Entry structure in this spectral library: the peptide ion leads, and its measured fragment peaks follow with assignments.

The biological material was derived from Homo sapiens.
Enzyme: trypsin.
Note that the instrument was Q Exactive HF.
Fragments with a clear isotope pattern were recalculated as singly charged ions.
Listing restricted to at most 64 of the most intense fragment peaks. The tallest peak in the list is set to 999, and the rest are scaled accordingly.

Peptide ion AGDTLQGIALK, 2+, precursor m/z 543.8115
101.072 179 a2
110.072 96
120.081 210
129.066 499 b2
129.102 281 y1-H2O
130.087 267 y1-NH3
136.076 204
147.113 552 y1
155.082 99
169.134 75
172.108 79
185.129 58 int IA
187.144 182 int TL-CO
189.087 127 int DT-CO
197.129 131 int TL-H2O
199.071 58 int DT-H2O
213.654 195
215.139 144 int TL
217.082 185 int DT
227.176 116
228.135 52
231.113 162
242.150 207 int LQ
244.093 362 b3
256.093 131 int GDT-H2O
260.197 222 y2
274.103 150 int GDT
277.118 207
299.171 88 int LQG
300.116 68
312.155 138
327.130 206 b4-H2O
331.234 545 y3
341.182 80
345.141 328 b4
353.182 104
369.177 81
370.208 94 int QGIA
395.193 79
412.219 141
413.203 91
430.230 122 a5
440.214 177 b5-H2O
444.318 105 y4
458.225 99 b5
483.293 61
501.340 922 y5
609.361 52
611.388 139
612.372 587 y6-NH3
629.399 999 y6
742.483 820 y7
756.430 68
758.417 76
764.336 58
825.518 58 y8-H2O
843.531 431 y8
940.547 88 y9-H2O
958.558 243 y9
997.568 93 y10-H2O
1015.579 174 y10
1016.544 65
1068.604 67
1086.615 71 p
Probability: 99%